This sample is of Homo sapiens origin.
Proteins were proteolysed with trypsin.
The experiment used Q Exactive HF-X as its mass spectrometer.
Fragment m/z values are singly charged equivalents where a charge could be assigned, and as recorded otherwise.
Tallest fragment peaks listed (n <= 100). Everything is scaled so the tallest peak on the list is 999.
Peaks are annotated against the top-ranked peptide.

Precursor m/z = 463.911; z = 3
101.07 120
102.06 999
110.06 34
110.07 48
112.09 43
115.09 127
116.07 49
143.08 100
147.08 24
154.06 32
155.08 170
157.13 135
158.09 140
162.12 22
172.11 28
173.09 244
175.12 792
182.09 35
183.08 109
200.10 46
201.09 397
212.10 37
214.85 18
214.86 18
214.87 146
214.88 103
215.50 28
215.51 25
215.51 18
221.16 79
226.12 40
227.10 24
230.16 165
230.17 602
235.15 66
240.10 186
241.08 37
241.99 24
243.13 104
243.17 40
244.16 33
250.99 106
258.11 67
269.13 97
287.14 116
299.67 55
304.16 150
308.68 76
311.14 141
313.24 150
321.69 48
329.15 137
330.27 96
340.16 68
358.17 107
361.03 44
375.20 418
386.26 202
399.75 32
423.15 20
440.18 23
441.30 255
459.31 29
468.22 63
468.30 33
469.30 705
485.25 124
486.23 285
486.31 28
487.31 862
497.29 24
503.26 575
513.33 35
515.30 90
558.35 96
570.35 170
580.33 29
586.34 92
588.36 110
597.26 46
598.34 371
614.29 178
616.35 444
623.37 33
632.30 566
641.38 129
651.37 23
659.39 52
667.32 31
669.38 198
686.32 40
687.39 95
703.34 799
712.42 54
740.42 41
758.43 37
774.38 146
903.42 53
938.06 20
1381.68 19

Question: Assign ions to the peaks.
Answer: 101.07 imm. Q; 102.06 a(1); 112.09 imm. R-NH3; 115.09 internal-AA-CO; 143.08 internal-AA; 158.09 y(1)-NH3; 172.11 internal-QA-CO; 173.09 internal-EA-CO; 175.12 y(1); 183.08 internal-EA-H2O; 200.10 internal-QA; 201.09 internal-EA; 230.17 whole tag; 235.15 b(2)-H2O^2; 240.10 internal-EQ-H2O; 243.13 y(4)-H2O^2; 244.16 b(2)^2; 258.11 internal-EQ; 287.14 y(2)-NH3; 299.67 b(3)-H2O^2; 304.16 y(2); 308.68 b(3)^2; 311.14 internal-AEQ-H2O; 329.15 internal-AEQ; 358.17 y(3)-NH3; 375.20 y(3); 459.31 a(2); 469.30 b(2)-H2O; 485.25 y(4)-H2O; 486.23 y(4)-NH3; 487.31 b(2); 503.26 y(4); 558.35 internal-K(tmt)EA; 588.36 a(3); 598.34 b(3)-H2O; 614.29 y(5)-H2O; 616.35 b(3); 632.30 y(5); 659.39 a(4); 669.38 b(4)-H2O; 686.32 y(6)-NH3; 687.39 b(4); 703.34 y(6); 740.42 b(5)-H2O; 758.43 b(5); 774.38 y(7); 903.42 y(8)

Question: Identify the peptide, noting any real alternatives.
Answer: EK(tmt)EAAEQAER
How sure: 99%

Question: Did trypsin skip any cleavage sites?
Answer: 1, after K2.

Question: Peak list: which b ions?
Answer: b2, b3, b4 and b5.